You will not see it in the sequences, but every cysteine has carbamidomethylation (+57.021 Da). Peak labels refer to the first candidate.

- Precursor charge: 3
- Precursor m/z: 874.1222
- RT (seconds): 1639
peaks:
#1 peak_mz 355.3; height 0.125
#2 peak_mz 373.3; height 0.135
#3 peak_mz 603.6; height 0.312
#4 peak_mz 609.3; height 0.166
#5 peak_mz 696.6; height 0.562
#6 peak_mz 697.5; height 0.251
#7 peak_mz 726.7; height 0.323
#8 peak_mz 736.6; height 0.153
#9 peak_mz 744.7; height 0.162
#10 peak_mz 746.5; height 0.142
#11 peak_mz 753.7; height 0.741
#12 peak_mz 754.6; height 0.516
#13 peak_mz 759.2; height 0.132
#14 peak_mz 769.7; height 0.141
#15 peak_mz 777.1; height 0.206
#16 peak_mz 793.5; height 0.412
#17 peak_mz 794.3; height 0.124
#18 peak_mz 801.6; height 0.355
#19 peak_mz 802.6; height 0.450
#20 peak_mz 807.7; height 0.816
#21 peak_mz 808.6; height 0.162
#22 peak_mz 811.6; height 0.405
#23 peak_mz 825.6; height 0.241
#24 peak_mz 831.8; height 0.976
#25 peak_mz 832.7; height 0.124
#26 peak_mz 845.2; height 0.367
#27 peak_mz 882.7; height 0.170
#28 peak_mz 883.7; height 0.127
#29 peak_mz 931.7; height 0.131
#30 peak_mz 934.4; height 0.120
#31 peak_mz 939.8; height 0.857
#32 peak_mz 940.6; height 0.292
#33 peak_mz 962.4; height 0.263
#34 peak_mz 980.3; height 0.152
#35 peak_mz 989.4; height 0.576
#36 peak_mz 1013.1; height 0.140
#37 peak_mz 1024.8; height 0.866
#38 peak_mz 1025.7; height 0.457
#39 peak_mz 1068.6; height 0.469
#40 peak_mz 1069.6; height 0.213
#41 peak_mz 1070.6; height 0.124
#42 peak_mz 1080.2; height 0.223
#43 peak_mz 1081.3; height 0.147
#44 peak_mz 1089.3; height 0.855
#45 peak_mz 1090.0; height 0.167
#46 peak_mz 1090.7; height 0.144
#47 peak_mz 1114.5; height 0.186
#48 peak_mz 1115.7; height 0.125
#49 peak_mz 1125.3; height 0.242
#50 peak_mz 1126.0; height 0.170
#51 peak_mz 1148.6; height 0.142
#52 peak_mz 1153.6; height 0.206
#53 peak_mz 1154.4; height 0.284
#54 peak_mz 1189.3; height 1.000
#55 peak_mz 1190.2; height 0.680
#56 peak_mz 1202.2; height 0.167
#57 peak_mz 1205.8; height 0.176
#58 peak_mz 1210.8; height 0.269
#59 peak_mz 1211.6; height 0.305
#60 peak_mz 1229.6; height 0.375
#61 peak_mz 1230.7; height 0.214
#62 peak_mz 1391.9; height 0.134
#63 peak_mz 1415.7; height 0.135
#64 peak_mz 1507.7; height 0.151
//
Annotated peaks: 882.7 y7, 1068.6 y8 +W, 1205.8 y9 +H, 603.6 y9 2+, 1391.9 y11 +SV, 696.6 y11 2+, 811.6 y13 2+ +DN[Deamidated], 939.8 y15 2+ +KK, 989.4 y16 2+ +V, 1024.8 y17 2+ +A, 1089.3 y18 2+ +E, 726.7 y18 3+, 1153.6 y19 2+ +E, 769.7 y19 3+, 1210.8 y20 2+ +N, 807.7 y20 3+, 845.2 y21 3+ +L, 1114.5 b10, 1229.6 b11 +N[Deamidated], 1415.7 b13 +SV, 777.1 b14 2+ +H, 934.4 b16 2+ +WE, 1125.3 b19 2+ +RPQ, 1189.3 b20 2+ +K, 793.5 b20 3+, 825.6 b21 3+ +P, 355.3 y3-NH3, 980.3 y16-H2O 2+, 1080.2 y18-H2O 2+, 753.7 y12 2+ or y6, 1069.6 y8 isotope, 1230.7 b11 isotope
Possible sequences: {"SLNEEAVKKDN[Deamidated]SVHWERPQKPK": "98%"}
Formula: C114H182N34O37
Monoisotopic mass: 2619.3405 Da
Share of listed intensity explained: 61%
Protein match: Alpha-2-macroglobulin (A2M, P01023)
Protein positions: 1169-1190
Taxon: Homo sapiens
Measured neutral mass: 2619.345 Da
Order not shown by the fragments: S12-V13, R17-Q19

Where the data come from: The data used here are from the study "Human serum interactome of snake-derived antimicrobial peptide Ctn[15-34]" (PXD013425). The sample material stems from Homo sapiens. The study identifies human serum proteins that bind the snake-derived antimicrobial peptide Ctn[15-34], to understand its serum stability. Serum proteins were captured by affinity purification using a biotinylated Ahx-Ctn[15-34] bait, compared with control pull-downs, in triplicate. Proteins were digested with trypsin. Fragmentation was carried out by CID, with LTQ Orbitrap Velos as the instrument. Fragment masses are of low resolution, good to about 0.5 m/z.